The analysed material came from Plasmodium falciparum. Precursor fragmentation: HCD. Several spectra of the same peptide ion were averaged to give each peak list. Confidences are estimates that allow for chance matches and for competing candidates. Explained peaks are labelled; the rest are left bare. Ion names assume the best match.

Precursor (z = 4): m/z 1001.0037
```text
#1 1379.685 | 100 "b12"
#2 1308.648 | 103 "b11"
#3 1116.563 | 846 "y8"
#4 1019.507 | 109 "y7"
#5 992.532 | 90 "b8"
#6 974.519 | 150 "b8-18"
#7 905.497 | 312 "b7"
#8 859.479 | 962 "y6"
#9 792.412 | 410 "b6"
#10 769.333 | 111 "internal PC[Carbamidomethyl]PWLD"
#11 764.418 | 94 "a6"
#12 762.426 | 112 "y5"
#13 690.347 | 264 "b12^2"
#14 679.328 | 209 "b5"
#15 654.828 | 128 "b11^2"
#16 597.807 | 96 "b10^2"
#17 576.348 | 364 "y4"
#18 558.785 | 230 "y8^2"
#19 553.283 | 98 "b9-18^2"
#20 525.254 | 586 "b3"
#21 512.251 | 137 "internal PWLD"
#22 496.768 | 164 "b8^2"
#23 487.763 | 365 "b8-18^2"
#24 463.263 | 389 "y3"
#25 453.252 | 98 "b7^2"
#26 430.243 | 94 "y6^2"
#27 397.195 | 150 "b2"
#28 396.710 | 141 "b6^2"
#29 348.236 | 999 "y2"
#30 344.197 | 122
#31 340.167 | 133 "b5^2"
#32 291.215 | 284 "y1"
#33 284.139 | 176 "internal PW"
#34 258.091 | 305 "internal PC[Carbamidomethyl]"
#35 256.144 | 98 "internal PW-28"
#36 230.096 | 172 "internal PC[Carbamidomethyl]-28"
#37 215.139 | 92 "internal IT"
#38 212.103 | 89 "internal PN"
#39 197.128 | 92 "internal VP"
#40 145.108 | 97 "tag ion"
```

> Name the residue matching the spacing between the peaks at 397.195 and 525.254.
Here the gap is 128.059, a match for glutamine (Q) with its residue mass of 128.059.

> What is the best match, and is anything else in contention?
1. [iTRAQ4plex]-HDQPGLLSMANAGPNTNSSQFFITLVPC[Carbamidomethyl]PWLDGK[iTRAQ4plex] | 99%

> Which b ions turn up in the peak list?
b2, b3, b5, b6, b7, b8, b10, b11 and b12.

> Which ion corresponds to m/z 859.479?
mz=859.479; ion=y6; description=the last 6 residues (PWLDGK), charge 1+

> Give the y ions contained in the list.
y1, y2, y3, y4, y5, y6, y7 and y8.